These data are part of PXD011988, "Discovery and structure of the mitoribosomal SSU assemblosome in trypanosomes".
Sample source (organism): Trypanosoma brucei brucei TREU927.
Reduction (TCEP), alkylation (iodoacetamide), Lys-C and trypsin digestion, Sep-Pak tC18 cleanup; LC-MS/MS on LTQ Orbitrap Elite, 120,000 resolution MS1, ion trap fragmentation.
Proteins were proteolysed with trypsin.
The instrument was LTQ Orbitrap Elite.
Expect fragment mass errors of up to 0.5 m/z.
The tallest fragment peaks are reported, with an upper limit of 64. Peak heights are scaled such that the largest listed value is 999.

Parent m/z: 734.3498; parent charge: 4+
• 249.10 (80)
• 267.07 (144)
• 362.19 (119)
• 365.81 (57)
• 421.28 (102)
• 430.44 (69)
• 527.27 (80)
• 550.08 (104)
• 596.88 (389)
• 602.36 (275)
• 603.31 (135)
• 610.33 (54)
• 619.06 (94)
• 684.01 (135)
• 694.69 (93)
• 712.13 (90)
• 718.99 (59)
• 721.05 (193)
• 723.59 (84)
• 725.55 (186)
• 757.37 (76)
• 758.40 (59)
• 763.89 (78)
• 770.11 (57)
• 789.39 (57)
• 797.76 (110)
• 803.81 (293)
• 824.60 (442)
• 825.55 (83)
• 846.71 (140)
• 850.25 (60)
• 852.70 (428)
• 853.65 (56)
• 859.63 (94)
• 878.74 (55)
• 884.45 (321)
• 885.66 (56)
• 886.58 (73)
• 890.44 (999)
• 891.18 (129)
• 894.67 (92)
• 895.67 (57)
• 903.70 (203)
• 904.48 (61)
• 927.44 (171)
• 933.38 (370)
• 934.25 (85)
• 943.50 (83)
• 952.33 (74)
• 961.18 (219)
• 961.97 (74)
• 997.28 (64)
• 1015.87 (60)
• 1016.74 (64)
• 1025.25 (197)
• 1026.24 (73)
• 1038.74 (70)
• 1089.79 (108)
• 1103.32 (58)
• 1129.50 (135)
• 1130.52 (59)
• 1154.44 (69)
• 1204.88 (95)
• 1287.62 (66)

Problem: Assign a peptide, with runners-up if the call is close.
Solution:
  HELFTEEGADGTPKGETFEEKNEALR (99%)

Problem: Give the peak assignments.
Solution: 602.36 y5 | 365.81 y6^2+ | 430.44 y7^2+ | 619.06 y10^2+ | 712.13 y12^2+ | 824.60 y14^2+ | 550.08 y14^3+ | 903.70 y16^2+ | 961.18 y17^2+ | 1025.25 y19^2+ | 1089.79 y20^2+ | 1204.88 y22^2+ | 852.70 y23^3+ | 890.44 y24^3+ | 933.38 y25^3+ | 267.07 b2 | 527.27 b4 | 757.37 b6 | 886.58 b7 | 943.50 b8 | 1129.50 b10 | 1287.62 b12 | 850.25 b16^2+ | 1038.74 b19^2+ | 1103.32 b20^2+ | 894.67 y16-18^2+ | 596.88 y16-18^3+ | 249.10 b2-18 | 362.19 b3-18 | 610.33 b5-18 | 684.01 b13-18^2+ or y19^3+ | 859.63 y7 or b23^3+ | 603.31 y5 M+1 | 1130.52 b10 M+1